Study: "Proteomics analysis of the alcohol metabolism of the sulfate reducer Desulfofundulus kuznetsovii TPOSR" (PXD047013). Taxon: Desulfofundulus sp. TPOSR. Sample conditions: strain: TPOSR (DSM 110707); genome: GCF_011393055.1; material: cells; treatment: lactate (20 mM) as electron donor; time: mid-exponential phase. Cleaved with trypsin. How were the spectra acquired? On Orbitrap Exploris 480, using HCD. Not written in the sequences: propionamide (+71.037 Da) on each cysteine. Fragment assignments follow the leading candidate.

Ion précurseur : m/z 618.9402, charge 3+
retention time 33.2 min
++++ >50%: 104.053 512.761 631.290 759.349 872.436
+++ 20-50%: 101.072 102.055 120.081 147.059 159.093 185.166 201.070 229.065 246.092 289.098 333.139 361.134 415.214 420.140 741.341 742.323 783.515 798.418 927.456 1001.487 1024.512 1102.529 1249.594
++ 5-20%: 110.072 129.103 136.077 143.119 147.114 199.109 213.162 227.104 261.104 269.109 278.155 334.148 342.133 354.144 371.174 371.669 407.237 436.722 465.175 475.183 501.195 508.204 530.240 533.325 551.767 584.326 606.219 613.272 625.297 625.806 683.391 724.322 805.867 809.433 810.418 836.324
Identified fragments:
ion	m/z
y1 +K	147.114
y2 +M	278.155
y3 +H	415.214
y4 +D	530.240
y5 +T	631.290
y6 +Q	759.349
y7 +L	872.436
y7 2+	436.722
y8 +E	1001.487
y9 +T	1102.529
y9 2+	551.767
y10 +F	1249.594
y10 2+	625.297
b2 +MN	246.092
b3 +C	420.140
b4 +W	606.219
y1-H2O	129.103
y6-H2O	741.341
y6-NH3	742.323
y6-H2O 2+	371.174
y6-NH3 2+	371.669
b2-NH3	229.065
b6-H2O	836.324
precursor-NH3 3+	613.272
int(NC-CO)	261.104
int(HM)	269.109
int(NC)	289.098
int(CW-CO)	333.139
int(TDH)	354.144
int(CW)	361.134
int(CWF)	508.204
imm Q	101.072
imm E	102.055
imm M	104.053
imm H	110.072
imm F	120.081
imm W	159.093
Interpretation: MNCWFTELQTDHMK
Match probability: 0.99
Modifications: only the fixed ones | Mass error: +4.8 ppm | Backbone bonds with an ion: 12 of 13 | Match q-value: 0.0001 | Protein match: Polyamine aminopropyltransferase (speE, A0A1M6L4E5)